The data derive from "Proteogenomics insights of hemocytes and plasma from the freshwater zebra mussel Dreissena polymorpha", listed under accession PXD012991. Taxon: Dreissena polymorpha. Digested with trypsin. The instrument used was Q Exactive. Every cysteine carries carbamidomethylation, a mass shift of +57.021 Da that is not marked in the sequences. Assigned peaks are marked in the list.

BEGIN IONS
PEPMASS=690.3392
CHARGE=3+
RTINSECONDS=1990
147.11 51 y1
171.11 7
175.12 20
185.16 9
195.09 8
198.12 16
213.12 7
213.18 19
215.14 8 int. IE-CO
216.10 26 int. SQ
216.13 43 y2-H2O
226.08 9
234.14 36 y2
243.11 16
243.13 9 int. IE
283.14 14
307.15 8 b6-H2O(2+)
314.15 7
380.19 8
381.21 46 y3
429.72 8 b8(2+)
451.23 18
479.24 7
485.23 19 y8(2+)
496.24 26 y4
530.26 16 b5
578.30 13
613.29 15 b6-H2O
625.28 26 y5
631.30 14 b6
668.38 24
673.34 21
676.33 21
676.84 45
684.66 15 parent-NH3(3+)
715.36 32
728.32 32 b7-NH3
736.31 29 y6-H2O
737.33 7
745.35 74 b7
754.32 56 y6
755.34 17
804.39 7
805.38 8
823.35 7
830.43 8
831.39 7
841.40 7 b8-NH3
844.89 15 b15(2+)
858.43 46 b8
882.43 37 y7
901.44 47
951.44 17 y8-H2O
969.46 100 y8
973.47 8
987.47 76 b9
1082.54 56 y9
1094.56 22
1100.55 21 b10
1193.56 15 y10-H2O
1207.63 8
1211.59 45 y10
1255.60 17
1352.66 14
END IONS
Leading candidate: KGESQTNIEISKEEDFSK, probability 0.99
PTMs: none
Elemental formula: C87H141N23O35
Calculated monoisotopic mass: 2067.9960 Da
Intensity explained: 67%
Neutral mass: 2067.996 Da
Order taken from the database: K1-Q5